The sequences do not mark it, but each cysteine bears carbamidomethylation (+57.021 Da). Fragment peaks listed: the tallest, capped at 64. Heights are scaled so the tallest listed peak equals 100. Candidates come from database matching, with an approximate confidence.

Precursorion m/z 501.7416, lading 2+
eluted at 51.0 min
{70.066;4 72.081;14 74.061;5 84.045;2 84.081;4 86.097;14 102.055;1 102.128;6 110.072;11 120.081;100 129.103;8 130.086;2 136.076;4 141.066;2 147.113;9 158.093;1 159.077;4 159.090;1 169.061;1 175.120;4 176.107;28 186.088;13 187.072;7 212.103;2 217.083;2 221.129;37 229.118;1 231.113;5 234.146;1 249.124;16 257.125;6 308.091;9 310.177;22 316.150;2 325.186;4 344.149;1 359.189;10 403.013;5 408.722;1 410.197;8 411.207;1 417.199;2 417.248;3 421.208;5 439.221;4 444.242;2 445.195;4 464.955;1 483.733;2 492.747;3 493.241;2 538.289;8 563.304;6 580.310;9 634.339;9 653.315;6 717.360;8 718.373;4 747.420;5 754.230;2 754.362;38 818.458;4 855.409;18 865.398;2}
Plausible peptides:
1) FTTDVEYK: confident
Chemical formula: C46H67N9O16
Matched intensity: 61%
Marked peaks: 147.11 (y1) | 310.18 (y2) | 439.22 (y3) | 538.29 (y4) | 653.32 (y5) | 754.36 (y6) | 855.41 (y7) | 249.12 (b2) | 129.10 (y1-H2O) | 130.09 (y1-NH3) | 421.21 (y3-H2O) | 231.11 (b2-H2O) | 221.13 (a2) | 217.08 (internal TD) | 229.12 (internal VE) | 316.15 (internal TDV) | 344.15 (internal DVE) | 417.20 (internal TTDV) | 445.20 (internal TDVE) | 72.08 (imm. V) | 74.06 (imm. T) | 84.05 (imm. E-H2O) | 84.08 (imm. K-NH3) | 102.06 (imm. E) | 120.08 (imm. F) | 136.08 (imm. Y)

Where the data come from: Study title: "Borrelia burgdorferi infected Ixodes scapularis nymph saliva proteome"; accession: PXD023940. Experimental condition: organism: Ixodes scapularis; material: saliva. The digestion used trypsin. For these measurements the instrument was Q Exactive.